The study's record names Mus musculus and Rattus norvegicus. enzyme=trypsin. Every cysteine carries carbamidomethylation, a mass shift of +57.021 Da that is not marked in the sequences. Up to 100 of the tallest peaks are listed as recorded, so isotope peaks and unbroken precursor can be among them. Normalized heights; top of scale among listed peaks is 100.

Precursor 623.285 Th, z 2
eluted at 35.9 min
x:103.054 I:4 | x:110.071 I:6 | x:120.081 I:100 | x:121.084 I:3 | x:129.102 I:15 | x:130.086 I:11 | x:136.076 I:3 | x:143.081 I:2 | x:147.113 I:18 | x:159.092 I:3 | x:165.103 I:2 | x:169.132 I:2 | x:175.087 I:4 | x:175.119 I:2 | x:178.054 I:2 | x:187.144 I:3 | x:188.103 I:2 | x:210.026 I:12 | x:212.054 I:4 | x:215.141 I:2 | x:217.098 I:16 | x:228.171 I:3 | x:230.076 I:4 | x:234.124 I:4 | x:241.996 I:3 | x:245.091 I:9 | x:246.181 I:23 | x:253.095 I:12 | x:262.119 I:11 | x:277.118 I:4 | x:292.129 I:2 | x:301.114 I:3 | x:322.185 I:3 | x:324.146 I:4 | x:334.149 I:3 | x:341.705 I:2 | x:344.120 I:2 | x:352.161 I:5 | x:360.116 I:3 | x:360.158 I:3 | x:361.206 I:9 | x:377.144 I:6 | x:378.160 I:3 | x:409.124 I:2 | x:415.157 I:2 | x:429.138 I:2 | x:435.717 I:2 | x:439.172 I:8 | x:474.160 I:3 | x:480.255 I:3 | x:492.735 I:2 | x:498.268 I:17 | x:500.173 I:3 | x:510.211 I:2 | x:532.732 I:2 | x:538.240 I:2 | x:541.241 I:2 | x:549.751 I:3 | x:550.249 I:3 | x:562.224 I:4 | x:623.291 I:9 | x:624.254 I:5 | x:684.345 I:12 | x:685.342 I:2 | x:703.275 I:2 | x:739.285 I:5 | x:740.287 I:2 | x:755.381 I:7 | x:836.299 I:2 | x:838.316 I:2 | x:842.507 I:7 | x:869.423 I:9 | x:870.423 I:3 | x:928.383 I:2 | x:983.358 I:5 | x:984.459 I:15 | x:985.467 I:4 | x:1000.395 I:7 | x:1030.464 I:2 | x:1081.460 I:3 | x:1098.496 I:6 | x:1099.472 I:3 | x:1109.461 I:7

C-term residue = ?
K (lysine).

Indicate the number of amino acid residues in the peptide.
Peptide length = 10 residues.

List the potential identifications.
{"FNDNAWHDVK": "99%"}

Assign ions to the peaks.
ion	m/z
y1	147.113
y2	246.181
y3	361.206
y4	498.268
y5	684.345
y6	755.381
y7	869.423
y8	984.459
y8++	492.735
y9	1098.496
y9++	549.751
b2	262.119
b3	377.144
b5	562.224
b8	1000.395
b9	1099.472
y1-H2O	129.102
y1-NH3	130.086
y2-H2O	228.171
y4-H2O	480.255
y9-NH3++	541.241
b2-NH3	245.091
b3-NH3	360.116
b4-NH3	474.160
b8-NH3	983.358
b9-H2O	1081.460
a2	234.124
int ND	230.076
int HD	253.095
int DNA	301.114
int WH	324.146
int NDN	344.120
int HDV	352.161
int NDNA	415.157
int WHD	439.172
int AWHD	510.211
int WHDV	538.240
immonium H	110.071
immonium F	120.081
immonium W	159.092
immonium F isotope	121.084
y9++ isotope	550.249
y5 isotope	685.342
y7 isotope	870.423
y8 isotope	985.467

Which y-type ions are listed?
y1, y2, y3, y4, y5, y6, y7, y8 and y9.

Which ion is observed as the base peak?
Identity of m/z 120.081: immonium F - the immonium ion of phenylalanine.

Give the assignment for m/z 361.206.
The peak at m/z 361.206 comes from y3, that is, the last 3 residues (DVK), charge 1+.